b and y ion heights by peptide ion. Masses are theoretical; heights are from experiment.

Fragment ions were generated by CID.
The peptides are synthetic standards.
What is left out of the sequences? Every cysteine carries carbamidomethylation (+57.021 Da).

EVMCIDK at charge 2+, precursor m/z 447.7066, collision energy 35
147.113 ; intensité 7 [y1+]
229.118 ; intensité 6 [b2+]
262.140 ; intensité 71 [y2+]
268.131 ; intensité 1 [y4++]
333.651 ; intensité 66 [y5++]
360.159 ; intensité 3 [b3+]
375.224 ; intensité 28 [y3+]
520.189 ; intensité 2 [b4+]
535.254 ; intensité 100 [y4+]
633.273 ; intensité 2 [b5+]
666.295 ; intensité 26 [y5+]
748.300 ; intensité 3 [b6+]
765.363 ; intensité 1 [y6+]

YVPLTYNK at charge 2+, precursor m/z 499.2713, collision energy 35
147.113 ; intensité 1 [y1+]
261.156 ; intensité 1 [y2+]
263.137 ; intensité 37 [y4++]
263.139 ; intensité 37 [b2+]
360.192 ; intensité 1 [b3+]
368.205 ; intensité 52 [y6++]
417.740 ; intensité 1 [y7++]
424.219 ; intensité 1 [y3+]
473.276 ; intensité 1 [b4+]
525.267 ; intensité 1 [y4+]
574.324 ; intensité 1 [b5+]
638.351 ; intensité 1 [y5+]
735.404 ; intensité 100 [y6+]
737.387 ; intensité 1 [b6+]
834.472 ; intensité 1 [y7+]
851.430 ; intensité 1 [b7+]

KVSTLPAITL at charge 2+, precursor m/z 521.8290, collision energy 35
228.171 ; intensité 1 [b2+]
233.150 ; intensité 45 [y2+]
265.171 ; intensité 1 [b5++]
313.697 ; intensité 1 [b6++]
315.203 ; intensité 2 [b3+]
346.234 ; intensité 3 [y3+]
349.216 ; intensité 1 [b7++]
405.758 ; intensité 5 [b8++]
416.250 ; intensité 7 [b4+]
417.271 ; intensité 2 [y4+]
456.282 ; intensité 57 [b9++]
514.324 ; intensité 57 [y5+]
529.334 ; intensité 34 [b5+]
626.387 ; intensité 2 [b6+]
627.408 ; intensité 4 [y6+]
697.424 ; intensité 9 [b7+]
728.455 ; intensité 2 [y7+]
810.508 ; intensité 100 [b8+]
815.487 ; intensité 2 [y8+]
911.556 ; intensité 23 [b9+]
914.556 ; intensité 1 [y9+]

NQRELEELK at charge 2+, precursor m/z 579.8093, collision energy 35
243.109 ; intensité 3 [b2+]
260.197 ; intensité 31 [y2+]
321.172 ; intensité 1 [b5++]
385.693 ; intensité 1 [b6++]
389.239 ; intensité 9 [y3+]
399.210 ; intensité 3 [b3+]
450.215 ; intensité 5 [b7++]
506.757 ; intensité 2 [b8++]
518.282 ; intensité 4 [y4+]
522.788 ; intensité 3 [y8++]
528.253 ; intensité 10 [b4+]
631.366 ; intensité 6 [y5+]
641.337 ; intensité 8 [b5+]
760.409 ; intensité 4 [y6+]
770.379 ; intensité 33 [b6+]
899.422 ; intensité 100 [b7+]
916.510 ; intensité 2 [y7+]
1012.506 ; intensité 45 [b8+]

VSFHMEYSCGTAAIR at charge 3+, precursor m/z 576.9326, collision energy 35
175.119 ; intensité 6 [y1+]
187.108 ; intensité 7 [b2+]
236.121 ; intensité 4 [b4++]
288.203 ; intensité 8 [y2+]
334.176 ; intensité 4 [b3+]
359.240 ; intensité 27 [y3+]
366.163 ; intensité 80 [b6++]
374.692 ; intensité 11 [y7++]
418.208 ; intensité 12 [y8++]
430.277 ; intensité 35 [y4+]
447.694 ; intensité 30 [b7++]
471.235 ; intensité 15 [b4+]
491.210 ; intensité 34 [b8++]
499.740 ; intensité 24 [y9++]
531.325 ; intensité 61 [y5+]
571.226 ; intensité 100 [b9++]
588.346 ; intensité 66 [y6+]
599.736 ; intensité 10 [b10++]
602.276 ; intensité 10 [b5+]
629.781 ; intensité 3 [y11++]
650.260 ; intensité 16 [b11++]
685.779 ; intensité 35 [b12++]
698.311 ; intensité 12 [y12++]
721.297 ; intensité 24 [b13++]
731.318 ; intensité 26 [b6+]
748.377 ; intensité 31 [y7+]
771.845 ; intensité 17 [y13++]
777.839 ; intensité 22 [b14++]
815.361 ; intensité 8 [y14++]
835.409 ; intensité 7 [y8+]
894.381 ; intensité 25 [b7+]
981.413 ; intensité 14 [b8+]
1141.444 ; intensité 3 [b9+]
1198.466 ; intensité 2 [b10+]

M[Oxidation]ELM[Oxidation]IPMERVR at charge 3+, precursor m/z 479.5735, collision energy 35
175.119 ; intensité 3 [y1+]
215.648 ; intensité 3 [y3++]
274.187 ; intensité 1 [y2+]
277.085 ; intensité 8 [b2+]
280.169 ; intensité 1 [y4++]
345.689 ; intensité 2 [y5++]
390.169 ; intensité 11 [b3+]
394.216 ; intensité 45 [y6++]
430.288 ; intensité 8 [y3+]
450.758 ; intensité 28 [y7++]
524.276 ; intensité 67 [y8++]
537.205 ; intensité 3 [b4+]
559.331 ; intensité 2 [y4+]
580.818 ; intensité 100 [y9++]
582.267 ; intensité 17 [b9++]
631.801 ; intensité 1 [b10++]
645.339 ; intensité 22 [y10++]
650.289 ; intensité 13 [b5+]
690.372 ; intensité 1 [y5+]
747.342 ; intensité 1 [b6+]
787.424 ; intensité 1 [y6+]
1007.425 ; intensité 1 [b8+]
1163.526 ; intensité 1 [b9+]

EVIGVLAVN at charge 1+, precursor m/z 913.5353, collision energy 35
303.166 ; intensité 1 [y3+]
342.202 ; intensité 1 [b3+]
399.224 ; intensité 1 [b4+]
416.250 ; intensité 3 [y4+]
498.292 ; intensité 6 [b5+]
515.319 ; intensité 1 [y5+]
572.340 ; intensité 3 [y6+]
611.376 ; intensité 10 [b6+]
682.413 ; intensité 49 [b7+]
685.424 ; intensité 6 [y7+]
781.482 ; intensité 100 [b8+]
784.493 ; intensité 1 [y8+]

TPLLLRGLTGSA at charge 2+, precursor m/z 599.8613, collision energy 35
177.087 ; intensité 5 [y2+]
199.108 ; intensité 7 [b2+]
234.108 ; intensité 9 [y3+]
312.192 ; intensité 27 [b3+]
331.185 ; intensité 1 [y7++]
335.156 ; intensité 26 [y4+]
347.734 ; intensité 1 [b6++]
376.245 ; intensité 1 [b7++]
425.276 ; intensité 31 [b4+]
432.787 ; intensité 7 [b8++]
444.269 ; intensité 1 [y9++]
448.240 ; intensité 4 [y5+]
483.311 ; intensité 25 [b9++]
500.811 ; intensité 20 [y10++]
505.262 ; intensité 24 [y6+]
511.821 ; intensité 16 [b10++]
538.360 ; intensité 17 [b5+]
549.338 ; intensité 38 [y11++]
555.338 ; intensité 72 [b11++]
661.363 ; intensité 45 [y7+]
694.461 ; intensité 48 [b6+]
751.482 ; intensité 4 [b7+]
774.447 ; intensité 89 [y8+]
864.567 ; intensité 100 [b8+]
887.531 ; intensité 36 [y9+]
965.614 ; intensité 50 [b9+]
1000.615 ; intensité 25 [y10+]
1022.636 ; intensité 15 [b10+]
1097.668 ; intensité 1 [y11+]
1109.668 ; intensité 1 [b11+]

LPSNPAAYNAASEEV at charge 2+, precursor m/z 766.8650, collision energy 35
247.129 ; intensité 7 [y2+]
298.176 ; intensité 4 [b3+]
376.171 ; intensité 6 [y3+]
412.219 ; intensité 36 [b4+]
463.203 ; intensité 20 [y4+]
509.272 ; intensité 1 [b5+]
534.241 ; intensité 16 [y5+]
580.309 ; intensité 39 [b6+]
605.278 ; intensité 21 [y6+]
651.346 ; intensité 86 [b7+]
719.321 ; intensité 67 [y7+]
814.409 ; intensité 100 [b8+]
882.384 ; intensité 51 [y8+]
928.452 ; intensité 21 [b9+]
953.421 ; intensité 24 [y9+]
999.489 ; intensité 31 [b10+]
1024.458 ; intensité 1 [y10+]
1070.526 ; intensité 91 [b11+]
1121.511 ; intensité 29 [y11+]
1157.559 ; intensité 28 [b12+]
1235.554 ; intensité 4 [y12+]
1286.601 ; intensité 55 [b13+]
1415.644 ; intensité 6 [b14+]

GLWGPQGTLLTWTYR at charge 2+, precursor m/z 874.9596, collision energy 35
338.182 ; intensité 5 [y2+]
357.192 ; intensité 2 [b3+]
414.214 ; intensité 9 [b4+]
439.230 ; intensité 19 [y3+]
511.266 ; intensité 1 [b5+]
527.290 ; intensité 1 [y8++]
555.801 ; intensité 1 [y9++]
619.830 ; intensité 1 [y10++]
625.309 ; intensité 30 [y4+]
639.325 ; intensité 7 [b6+]
668.356 ; intensité 38 [y11++]
696.346 ; intensité 3 [b7+]
696.867 ; intensité 35 [y12++]
726.357 ; intensité 40 [y5+]
789.907 ; intensité 100 [y13++]
797.394 ; intensité 3 [b8+]
839.441 ; intensité 26 [y6+]
910.478 ; intensité 6 [b9+]
952.525 ; intensité 17 [y7+]
1023.562 ; intensité 14 [b10+]
1053.573 ; intensité 10 [y8+]
1110.594 ; intensité 29 [y9+]
1124.610 ; intensité 10 [b11+]
1238.653 ; intensité 2 [y10+]
1310.689 ; intensité 10 [b12+]
1335.706 ; intensité 29 [y11+]
1392.727 ; intensité 27 [y12+]
1411.737 ; intensité 4 [b13+]
1574.800 ; intensité 2 [b14+]
1578.806 ; intensité 1 [y13+]

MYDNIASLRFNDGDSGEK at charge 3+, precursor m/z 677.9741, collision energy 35
210.608 ; intensité 1 [y4++]
268.122 ; intensité 2 [y5++]
276.155 ; intensité 2 [y2+]
295.111 ; intensité 7 [b2+]
296.632 ; intensité 1 [y6++]
333.177 ; intensité 1 [y3+]
354.146 ; intensité 1 [y7++]
410.138 ; intensité 5 [b3+]
411.167 ; intensité 1 [y8++]
420.209 ; intensité 7 [y4+]
484.701 ; intensité 1 [y9++]
524.181 ; intensité 4 [b4+]
535.236 ; intensité 1 [y5+]
562.752 ; intensité 14 [y10++]
592.257 ; intensité 15 [y6+]
606.298 ; intensité 4 [b10++]
619.294 ; intensité 9 [y11++]
637.265 ; intensité 21 [b5+]
662.810 ; intensité 27 [y12++]
698.329 ; intensité 91 [y13++]
707.284 ; intensité 2 [y7+]
708.302 ; intensité 4 [b6+]
749.343 ; intensité 2 [b13++]
754.871 ; intensité 10 [y14++]
795.334 ; intensité 3 [b7+]
806.857 ; intensité 3 [b14++]
811.892 ; intensité 21 [y15++]
821.327 ; intensité 4 [y8+]
850.373 ; intensité 1 [b15++]
869.406 ; intensité 100 [y16++]
878.883 ; intensité 1 [b16++]
908.418 ; intensité 3 [b8+]
943.405 ; intensité 6 [b17++]
950.937 ; intensité 56 [y17++]
968.396 ; intensité 3 [y9+]
1064.519 ; intensité 1 [b9+]
1124.497 ; intensité 1 [y10+]
1237.581 ; intensité 1 [y11+]
1395.650 ; intensité 1 [y13+]